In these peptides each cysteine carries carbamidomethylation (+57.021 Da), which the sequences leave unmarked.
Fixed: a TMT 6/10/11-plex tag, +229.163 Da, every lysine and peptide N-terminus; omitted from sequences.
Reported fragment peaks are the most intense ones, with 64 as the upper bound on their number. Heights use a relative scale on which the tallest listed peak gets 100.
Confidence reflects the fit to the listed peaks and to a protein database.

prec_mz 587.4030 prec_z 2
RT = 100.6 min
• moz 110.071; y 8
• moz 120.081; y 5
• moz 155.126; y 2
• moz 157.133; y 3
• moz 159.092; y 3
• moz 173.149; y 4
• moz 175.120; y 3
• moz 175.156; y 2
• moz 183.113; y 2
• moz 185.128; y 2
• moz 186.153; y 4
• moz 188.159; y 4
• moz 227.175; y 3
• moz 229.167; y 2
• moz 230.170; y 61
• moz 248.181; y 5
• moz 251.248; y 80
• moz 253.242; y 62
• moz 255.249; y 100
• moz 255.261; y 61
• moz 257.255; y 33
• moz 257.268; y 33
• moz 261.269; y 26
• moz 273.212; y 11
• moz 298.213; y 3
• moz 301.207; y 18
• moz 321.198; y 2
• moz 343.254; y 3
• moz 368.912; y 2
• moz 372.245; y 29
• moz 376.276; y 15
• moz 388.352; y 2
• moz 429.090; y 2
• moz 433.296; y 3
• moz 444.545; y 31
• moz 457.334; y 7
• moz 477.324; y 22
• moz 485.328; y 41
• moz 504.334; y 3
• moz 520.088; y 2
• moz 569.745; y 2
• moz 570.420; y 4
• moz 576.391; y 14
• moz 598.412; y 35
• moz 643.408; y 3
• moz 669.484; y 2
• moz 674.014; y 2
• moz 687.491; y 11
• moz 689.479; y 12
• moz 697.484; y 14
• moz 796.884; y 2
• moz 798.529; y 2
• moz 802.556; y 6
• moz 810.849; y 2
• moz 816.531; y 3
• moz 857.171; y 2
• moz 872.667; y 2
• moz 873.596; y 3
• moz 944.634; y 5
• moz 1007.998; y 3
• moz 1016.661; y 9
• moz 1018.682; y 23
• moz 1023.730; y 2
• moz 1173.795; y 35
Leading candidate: AALLVTK 0.99
Molecular formula: C49[13C]8H102N10[15N]2O13 | Precursor error: +1.4 ppm | Intensity explained: 37% | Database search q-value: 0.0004 | Protein match: 5-oxoprolinase, ATP-hydrolysing (A0A3Q2DXQ3) | Protein positions: 96-102 | Protein's organism: Cyprinodon variegatus | Measured neutral mass: 1172.791 Da
Ions assigned:
• moz 110.071; y 8; label ?
• moz 120.081; y 5; label ?
• moz 155.126; y 2; label ?
• moz 157.133; y 3; label ?
• moz 159.092; y 3; label ?
• moz 173.149; y 4; label ?
• moz 175.120; y 3; label ?
• moz 175.156; y 2; label ?
• moz 183.113; y 2; label ?
• moz 185.128; y 2; label ?
• moz 186.153; y 4; label ?
• moz 188.159; y 4; label ?
• moz 227.175; y 3; label ?
• moz 229.167; y 2; label ?
• moz 230.170; y 61; label tag ion
• moz 248.181; y 5; label ?
• moz 251.248; y 80; label ?
• moz 253.242; y 62; label ?
• moz 255.249; y 100; label ?
• moz 255.261; y 61; label ?
• moz 257.255; y 33; label ?
• moz 257.268; y 33; label ?
• moz 261.269; y 26; label ?
• moz 273.212; y 11; label a1
• moz 298.213; y 3; label internal-ALL
• moz 301.207; y 18; label b1
• moz 321.198; y 2; label ?
• moz 343.254; y 3; label ?
• moz 368.912; y 2; label ?
• moz 372.245; y 29; label b2
• moz 376.276; y 15; label y1
• moz 388.352; y 2; label ?
• moz 429.090; y 2; label ?
• moz 433.296; y 3; label ?
• moz 444.545; y 31; label ?
• moz 457.334; y 7; label a3
• moz 477.324; y 22; label y2
• moz 485.328; y 41; label b3
• moz 504.334; y 3; label ?
• moz 520.088; y 2; label ?
• moz 569.745; y 2; label ?
• moz 570.420; y 4; label a4
• moz 576.391; y 14; label y3
• moz 598.412; y 35; label b4
• moz 643.408; y 3; label ?
• moz 669.484; y 2; label a5
• moz 674.014; y 2; label ?
• moz 687.491; y 11; label ?
• moz 689.479; y 12; label y4
• moz 697.484; y 14; label b5
• moz 796.884; y 2; label ?
• moz 798.529; y 2; label b6
• moz 802.556; y 6; label y5
• moz 810.849; y 2; label ?
• moz 816.531; y 3; label ?
• moz 857.171; y 2; label ?
• moz 872.667; y 2; label ?
• moz 873.596; y 3; label y6
• moz 944.634; y 5; label ?
• moz 1007.998; y 3; label ?
• moz 1016.661; y 9; label ?
• moz 1018.682; y 23; label ?
• moz 1023.730; y 2; label ?
• moz 1173.795; y 35; label parent

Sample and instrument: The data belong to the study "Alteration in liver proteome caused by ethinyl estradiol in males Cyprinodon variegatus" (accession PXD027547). Species: Cyprinodon variegatus. Cleavage enzyme: trypsin. Acquired on LTQ Orbitrap Elite.